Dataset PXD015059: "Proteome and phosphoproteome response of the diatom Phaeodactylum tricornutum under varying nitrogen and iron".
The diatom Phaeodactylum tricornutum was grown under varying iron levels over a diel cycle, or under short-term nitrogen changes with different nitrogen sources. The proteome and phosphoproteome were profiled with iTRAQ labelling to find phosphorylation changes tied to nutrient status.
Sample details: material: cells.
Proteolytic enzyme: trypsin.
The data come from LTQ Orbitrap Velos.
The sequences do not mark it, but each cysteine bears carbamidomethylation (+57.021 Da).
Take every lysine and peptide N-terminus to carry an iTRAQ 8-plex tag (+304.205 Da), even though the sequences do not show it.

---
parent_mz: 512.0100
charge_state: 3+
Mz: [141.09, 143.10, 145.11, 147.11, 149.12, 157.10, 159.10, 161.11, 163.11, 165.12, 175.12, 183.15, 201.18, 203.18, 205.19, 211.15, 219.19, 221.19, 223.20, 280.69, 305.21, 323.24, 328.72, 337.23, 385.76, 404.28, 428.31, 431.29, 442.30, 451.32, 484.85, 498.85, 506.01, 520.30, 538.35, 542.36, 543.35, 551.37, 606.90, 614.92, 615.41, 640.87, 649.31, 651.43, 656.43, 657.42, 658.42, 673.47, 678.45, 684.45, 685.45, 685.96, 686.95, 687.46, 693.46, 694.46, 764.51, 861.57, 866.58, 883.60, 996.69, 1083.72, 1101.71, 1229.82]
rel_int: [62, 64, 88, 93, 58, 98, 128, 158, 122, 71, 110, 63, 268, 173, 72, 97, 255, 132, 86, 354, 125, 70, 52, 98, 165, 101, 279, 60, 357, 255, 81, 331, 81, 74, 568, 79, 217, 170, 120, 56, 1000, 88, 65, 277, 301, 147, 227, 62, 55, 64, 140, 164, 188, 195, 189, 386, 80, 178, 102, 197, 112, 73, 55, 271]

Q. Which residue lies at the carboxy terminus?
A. K (lysine).

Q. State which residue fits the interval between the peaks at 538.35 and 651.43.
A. Subtraction gives 113.08, which matches the residue mass of leucine or isoleucine (L/I) (113.08).

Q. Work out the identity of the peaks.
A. 280.69: b2^2, 328.72: b3-NH3^2, 337.23: b3^2, 385.76: b4^2, 404.28: b1, 431.29: y5^2, 442.30: b5^2, 451.32: y1, 498.85: b6^2, 506.01: precursor-H2O^3, 538.35: y2, 542.36: b7^2, 543.35: b2-NH3, 651.43: y3, 656.43: b3-NH3, 673.47: b3, 764.51: y4, 861.57: y5, 866.58: b5-NH3, 883.60: b5, 996.69: b6, 1083.72: b7

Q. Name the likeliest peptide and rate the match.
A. VRIPLLSK
Est. probability: 99%

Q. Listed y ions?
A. y1, y2, y3, y4 and y5.

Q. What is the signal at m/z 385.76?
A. At m/z 385.76: b4^2, corresponding to the first 4 residues (VRIP), charge 2+.